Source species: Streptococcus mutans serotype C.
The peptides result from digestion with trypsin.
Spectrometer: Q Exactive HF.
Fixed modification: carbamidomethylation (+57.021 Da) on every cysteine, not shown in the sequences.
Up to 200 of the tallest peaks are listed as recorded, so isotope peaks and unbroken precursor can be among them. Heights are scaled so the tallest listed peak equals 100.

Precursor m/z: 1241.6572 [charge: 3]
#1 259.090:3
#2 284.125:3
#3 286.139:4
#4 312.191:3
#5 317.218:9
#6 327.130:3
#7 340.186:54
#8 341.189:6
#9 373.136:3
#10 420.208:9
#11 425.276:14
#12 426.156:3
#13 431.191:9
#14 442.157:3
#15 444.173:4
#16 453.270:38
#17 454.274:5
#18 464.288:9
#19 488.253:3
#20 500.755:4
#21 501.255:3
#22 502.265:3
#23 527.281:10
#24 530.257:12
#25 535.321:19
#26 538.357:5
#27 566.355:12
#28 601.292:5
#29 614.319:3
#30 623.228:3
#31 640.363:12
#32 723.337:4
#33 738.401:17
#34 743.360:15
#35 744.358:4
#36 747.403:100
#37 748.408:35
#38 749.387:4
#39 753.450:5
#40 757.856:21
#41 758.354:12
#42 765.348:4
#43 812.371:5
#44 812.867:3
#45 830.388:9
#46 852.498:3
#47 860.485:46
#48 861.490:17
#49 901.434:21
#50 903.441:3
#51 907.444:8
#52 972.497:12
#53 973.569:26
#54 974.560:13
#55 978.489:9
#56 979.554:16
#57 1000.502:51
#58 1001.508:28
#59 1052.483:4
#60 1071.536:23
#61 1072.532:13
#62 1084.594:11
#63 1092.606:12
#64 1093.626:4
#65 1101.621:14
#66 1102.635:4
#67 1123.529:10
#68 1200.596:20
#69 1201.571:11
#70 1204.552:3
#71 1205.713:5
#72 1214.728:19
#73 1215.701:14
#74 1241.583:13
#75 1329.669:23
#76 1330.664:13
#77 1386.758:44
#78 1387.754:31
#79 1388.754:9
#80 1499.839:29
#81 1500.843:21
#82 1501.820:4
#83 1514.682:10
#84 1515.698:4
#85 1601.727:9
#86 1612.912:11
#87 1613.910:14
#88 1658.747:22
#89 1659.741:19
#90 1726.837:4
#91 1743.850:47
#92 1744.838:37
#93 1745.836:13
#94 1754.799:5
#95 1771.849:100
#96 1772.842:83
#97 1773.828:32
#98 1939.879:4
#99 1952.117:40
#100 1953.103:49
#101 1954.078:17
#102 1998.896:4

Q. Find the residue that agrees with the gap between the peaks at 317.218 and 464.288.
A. They sit 147.070 apart, and that matches phenylalanine (F) (residue mass 147.068).

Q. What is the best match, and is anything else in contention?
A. RTENIESAVAEENASGIPEIIIGDLQILPDAFVAK
How sure: confident, 99%

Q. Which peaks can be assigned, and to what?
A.
317.218,y3
464.288,y4
535.321,y5
747.403,y7
860.485,y8
973.569,y9
1101.621,y10
1214.728,y11
1386.758,y13
1499.839,y14
1612.912,y15
1952.117,y18
614.319,b5
743.360,b6
830.388,b7
901.434,b8
1000.502,b9
500.755,b9++
1071.536,b10
1200.596,b11
1514.682,b14
757.856,b14++
1601.727,b15
1658.747,b16
1771.849,b17
1084.594,y10-NH3
812.371,b7-H2O
1754.799,b17-NH3
1743.850,a17
259.090,int EE
284.125,int PDA
286.139,int IGD
340.186,int IPE
373.136,int EEN
431.191,int PDAF
444.173,int AEEN
453.270,int IPEI
530.257,int PDAFV
566.355,int PEIII
601.292,int PDAFVA
341.189,int IPE M+1
454.274,int IPEI M+1
501.255,b9++ M+1
744.358,b6 M+1
748.408,y7 M+1
758.354,b14++ M+1
861.490,y8 M+1
1001.508,b9 M+1
1072.532,b10 M+1
1387.754,y13 M+1
1388.754,y13 M+2
1500.843,y14 M+1
1515.698,b14 M+1
1613.910,y15 M+1
1659.741,b16 M+1
1772.842,b17 M+1